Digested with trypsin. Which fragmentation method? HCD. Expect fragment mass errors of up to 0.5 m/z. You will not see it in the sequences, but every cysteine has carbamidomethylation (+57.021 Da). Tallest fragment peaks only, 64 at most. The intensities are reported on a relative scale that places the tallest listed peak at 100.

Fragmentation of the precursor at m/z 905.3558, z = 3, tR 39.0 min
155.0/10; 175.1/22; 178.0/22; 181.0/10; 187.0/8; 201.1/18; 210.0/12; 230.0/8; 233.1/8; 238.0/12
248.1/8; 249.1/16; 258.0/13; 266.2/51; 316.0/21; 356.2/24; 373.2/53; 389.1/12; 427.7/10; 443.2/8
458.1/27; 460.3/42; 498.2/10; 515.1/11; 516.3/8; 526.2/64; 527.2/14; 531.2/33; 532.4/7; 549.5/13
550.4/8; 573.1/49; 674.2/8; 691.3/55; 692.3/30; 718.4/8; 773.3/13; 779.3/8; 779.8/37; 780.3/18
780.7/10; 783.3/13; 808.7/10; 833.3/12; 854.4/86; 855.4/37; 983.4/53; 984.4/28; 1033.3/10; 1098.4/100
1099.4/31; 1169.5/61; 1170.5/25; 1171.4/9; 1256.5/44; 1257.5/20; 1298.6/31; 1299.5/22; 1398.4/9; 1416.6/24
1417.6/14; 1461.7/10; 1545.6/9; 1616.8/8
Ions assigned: y1 175.1 | y3²⁺ 187.0 | b2-H2O 248.1 | b2-NH3 249.1 | b2 266.2 | y3-NH3 356.2 | y3 373.2 | b7²⁺ or y7²⁺ 427.7 | y4-NH3 443.2 | y4 460.3 | b4 526.2 | b4 isotope 527.2 | y5 531.2 | y5 isotope 532.4 | y6-NH3 674.2 | y6 691.3 | y6 isotope 692.3 | y13²⁺ or b13²⁺ 773.3 | b6 783.3 | y14²⁺ or b14²⁺ 808.7 | y7 or b7 854.4 | y8 or b8 983.4 | y9 or b9 1098.4 | y10 or b10 1169.5 | y11 1256.5 | y11 isotope 1257.5 | b11 1298.6 | b11 isotope 1299.5 | y12 1416.6 | y12 isotope 1417.6 | y13 or b13 1545.6
Candidate peptides:
* HQPYPCAEDAECSADEYCASPTR (near certain, 99%)
Molecular formula: C110H160N32O43S3; Calculated mass: 2713.0479 Da; Error: -0.9 ppm; Explained intensity: 64%; Cleavages seen: 10 of 22; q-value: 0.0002; Measured neutral mass: 2713.046 Da; Residues whose order the peaks leave open: H1-Q2, P3-Y4, P5-C6, A7-E11, S13-Y17, P21-T22